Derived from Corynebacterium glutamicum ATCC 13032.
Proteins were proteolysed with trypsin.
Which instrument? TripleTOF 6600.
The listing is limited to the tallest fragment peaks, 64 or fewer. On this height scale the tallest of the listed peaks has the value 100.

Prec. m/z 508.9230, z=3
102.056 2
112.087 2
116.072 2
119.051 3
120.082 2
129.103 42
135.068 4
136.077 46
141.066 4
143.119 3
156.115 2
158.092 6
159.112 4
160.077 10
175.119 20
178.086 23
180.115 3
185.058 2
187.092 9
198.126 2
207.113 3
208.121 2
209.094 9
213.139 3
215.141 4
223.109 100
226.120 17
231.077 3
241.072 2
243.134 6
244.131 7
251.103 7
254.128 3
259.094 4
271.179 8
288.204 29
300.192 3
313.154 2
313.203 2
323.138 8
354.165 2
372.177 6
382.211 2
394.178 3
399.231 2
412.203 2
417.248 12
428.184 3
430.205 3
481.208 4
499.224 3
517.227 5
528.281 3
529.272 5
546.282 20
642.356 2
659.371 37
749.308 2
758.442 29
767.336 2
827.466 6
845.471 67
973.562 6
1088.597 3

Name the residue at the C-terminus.
Arginine (R).

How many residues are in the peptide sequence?
The peptide is 13 residues long.

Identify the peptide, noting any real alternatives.
SYADDKSVLEELR (0.99)

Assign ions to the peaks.
102.056: Imm-E, 112.087: Imm-R-NH3, 136.077: Imm-Y, 158.092: y1-NH3+, 175.119: y1+, 215.141: internal LE-CO, 223.109: a2+, 243.134: internal LE, 244.131: internal DK, 251.103: b2+, 259.094: internal EE, 271.179: y2-NH3+, 288.204: y2+, 300.192: internal SVL, 354.165: internal LEE-H2O, 372.177: internal LEE, 399.231: y3-H2O+, 417.248: y3+, 528.281: y4-H2O+, 546.282: y4+, 642.356: y5-NH3+, 659.371: y5+, 749.308: b7-H2O+, 758.442: y6+, 827.466: y7-H2O+, 845.471: y7+, 973.562: y8+, 1088.597: y9+